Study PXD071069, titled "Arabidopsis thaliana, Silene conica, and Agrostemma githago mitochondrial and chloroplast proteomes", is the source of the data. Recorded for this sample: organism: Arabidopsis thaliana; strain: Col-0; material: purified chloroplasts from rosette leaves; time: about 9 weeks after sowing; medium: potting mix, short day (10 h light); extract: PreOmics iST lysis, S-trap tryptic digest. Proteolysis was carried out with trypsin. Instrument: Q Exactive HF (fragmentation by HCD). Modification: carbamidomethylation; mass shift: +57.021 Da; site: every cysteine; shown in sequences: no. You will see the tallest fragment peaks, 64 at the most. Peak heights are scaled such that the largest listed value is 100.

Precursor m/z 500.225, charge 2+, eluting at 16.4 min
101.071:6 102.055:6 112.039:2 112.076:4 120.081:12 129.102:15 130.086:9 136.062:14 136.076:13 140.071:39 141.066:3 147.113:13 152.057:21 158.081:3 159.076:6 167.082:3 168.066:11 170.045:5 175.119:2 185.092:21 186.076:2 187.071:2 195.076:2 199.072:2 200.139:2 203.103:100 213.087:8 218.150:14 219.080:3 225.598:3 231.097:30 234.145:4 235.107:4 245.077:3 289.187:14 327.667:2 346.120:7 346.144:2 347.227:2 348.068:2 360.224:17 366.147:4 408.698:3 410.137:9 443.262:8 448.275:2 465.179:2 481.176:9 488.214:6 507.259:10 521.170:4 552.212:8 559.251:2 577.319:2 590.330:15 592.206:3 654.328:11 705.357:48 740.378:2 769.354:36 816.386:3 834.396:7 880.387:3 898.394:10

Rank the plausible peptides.
TEDFM(+15.99)AAAK [confident]

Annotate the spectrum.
{"y1 +K": 147.113, "y2 +A": 218.150, "y3 +A": 289.187, "y4 +A": 360.224, "y5 +M(+15.99)": 507.259, "y6 +F": 654.328, "y6++": 327.667, "y7 +D": 769.354, "y8 +E": 898.394, "b2 +TE": 231.097, "b3 +D": 346.120, "y1-H2O": 129.102, "y1-NH3": 130.086, "y2-H2O": 200.139, "y5-CH4SO": 443.262, "y6-CH4SO": 590.330, "y7-CH4SO": 705.357, "y8-CH4SO": 834.396, "y8-H2O": 880.387, "b2-H2O": 213.087, "a2": 203.103, "int M(+15.99)A": 219.080, "int ED": 245.077, "int FM(+15.99)A": 366.147, "int DFM(+15.99)": 410.137, "int DFM(+15.99)A": 481.176, "imm. E": 102.055, "imm. F": 120.081}

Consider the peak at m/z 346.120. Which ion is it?
Peak at m/z 346.120, assigned b3: the first 3 residues (TED), charge 1+.

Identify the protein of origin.
3-isopropylmalate dehydratase large subunit, chloroplastic (IIL1, Q94AR8, Arabidopsis thaliana), residues 381 to 389 (other genes whose proteins hold it: 3).